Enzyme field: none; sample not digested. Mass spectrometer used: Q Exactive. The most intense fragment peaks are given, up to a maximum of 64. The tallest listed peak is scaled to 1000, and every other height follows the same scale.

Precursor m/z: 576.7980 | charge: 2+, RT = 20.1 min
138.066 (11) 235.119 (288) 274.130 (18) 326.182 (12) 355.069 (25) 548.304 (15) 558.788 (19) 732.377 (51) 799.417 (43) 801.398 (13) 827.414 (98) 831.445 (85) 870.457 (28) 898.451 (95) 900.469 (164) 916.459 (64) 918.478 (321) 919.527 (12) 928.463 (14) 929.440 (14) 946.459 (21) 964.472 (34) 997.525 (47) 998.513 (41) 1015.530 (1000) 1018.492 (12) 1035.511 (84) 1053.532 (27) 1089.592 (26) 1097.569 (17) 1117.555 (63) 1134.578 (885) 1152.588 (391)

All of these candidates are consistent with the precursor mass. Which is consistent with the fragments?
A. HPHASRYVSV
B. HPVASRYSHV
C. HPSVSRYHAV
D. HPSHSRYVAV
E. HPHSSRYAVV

The answer is C, HPSVSRYHAV.

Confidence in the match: high
What each peak is:
- b2, 235.12
- y3, 326.18
- y6, 732.38
- a7, 799.42
- b7, 827.41
- y7, 831.45
- y8-H2O, 900.47
- y8, 918.48
- b8-H2O, 946.46
- b8, 964.47
- y9-H2O, 997.53
- y9-NH3, 998.51
- y9, 1015.53
- b9-NH3, 1018.49
- b9, 1035.51
- parent, 1152.59